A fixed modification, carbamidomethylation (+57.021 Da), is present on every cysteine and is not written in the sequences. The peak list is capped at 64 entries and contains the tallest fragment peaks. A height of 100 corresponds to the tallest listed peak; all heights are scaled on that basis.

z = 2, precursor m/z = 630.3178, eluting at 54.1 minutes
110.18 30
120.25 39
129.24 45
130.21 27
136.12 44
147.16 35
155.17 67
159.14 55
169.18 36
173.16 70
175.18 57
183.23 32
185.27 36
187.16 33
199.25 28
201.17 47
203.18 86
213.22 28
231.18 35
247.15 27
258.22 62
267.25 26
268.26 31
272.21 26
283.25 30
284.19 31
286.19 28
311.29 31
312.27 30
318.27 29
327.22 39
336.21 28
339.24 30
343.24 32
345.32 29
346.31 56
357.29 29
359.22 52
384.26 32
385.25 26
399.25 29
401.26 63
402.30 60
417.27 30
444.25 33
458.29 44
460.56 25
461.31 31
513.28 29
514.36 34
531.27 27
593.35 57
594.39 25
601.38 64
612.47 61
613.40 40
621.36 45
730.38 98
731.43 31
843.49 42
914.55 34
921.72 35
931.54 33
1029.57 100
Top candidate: VMDAIESLPER
Est. probability: 99%
Chemical formula: C53H90N14O19S; Calculated monoisotopic mass: 1258.6227 Da; Mass error: -1.3 ppm; Bonds covered: 8 of 10; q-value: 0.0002; Precursor neutral mass: 1258.621 Da; Order not shown by the fragments: V1-M2, P9-E10
Fragment matches: 175.18 = y1 | 203.18 = a2 | 213.22 = b2-H2O | 231.18 = b2 | 286.19 = y2-H2O | 318.27 = a3 | 346.31 = b3 | 399.25 = b4-H2O | 401.26 = y3 | 417.27 = b4 | 514.36 = y4 | 601.38 = y5 | 621.36 = precursor-H2O^2 | 730.38 = y6 | 731.43 = y6 13C | 843.49 = y7 | 914.55 = y8 | 1029.57 = y9

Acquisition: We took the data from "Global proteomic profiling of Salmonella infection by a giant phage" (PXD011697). Sample source (organism): Salmonella phage SPN3US. Conditions of this sample: material: cells; medium: M9CA medium with glucose. Digestion of the proteins employed trypsin. The instrument in this experiment was Orbitrap Fusion Lumos. Fragments were measured at unit resolution, so match them within 0.5 m/z.